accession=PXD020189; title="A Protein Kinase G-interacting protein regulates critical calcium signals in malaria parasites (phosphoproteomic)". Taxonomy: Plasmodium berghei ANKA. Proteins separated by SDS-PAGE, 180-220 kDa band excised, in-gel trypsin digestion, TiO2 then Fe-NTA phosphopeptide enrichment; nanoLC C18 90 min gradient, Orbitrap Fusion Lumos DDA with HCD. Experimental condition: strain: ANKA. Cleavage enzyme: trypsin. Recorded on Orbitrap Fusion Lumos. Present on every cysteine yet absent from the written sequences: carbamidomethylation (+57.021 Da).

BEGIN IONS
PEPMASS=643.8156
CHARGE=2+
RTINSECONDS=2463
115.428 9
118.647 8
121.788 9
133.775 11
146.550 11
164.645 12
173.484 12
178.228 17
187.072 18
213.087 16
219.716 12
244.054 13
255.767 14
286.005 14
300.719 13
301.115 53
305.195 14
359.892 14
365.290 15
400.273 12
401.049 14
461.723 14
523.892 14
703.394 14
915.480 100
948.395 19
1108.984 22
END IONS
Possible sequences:
- GENAPDESINLK (high, 90%)
Modifications: none; Chemical formula: C53H87N15O22; Monoisotopic mass: 1285.6150 Da; Protein: Cilia- and flagella-associated protein 251 (PBANKA_0415800, A0A509AHX3); Residues: 3-14; Precursor neutral mass: 1285.617 Da; Residues the ladder does not order: G1-E2, P5-D6, E7-K12
Labelled peaks:
y(6): 703.394
y(8) +PD: 915.480
b(2) +GE: 187.072
b(3) +N: 301.115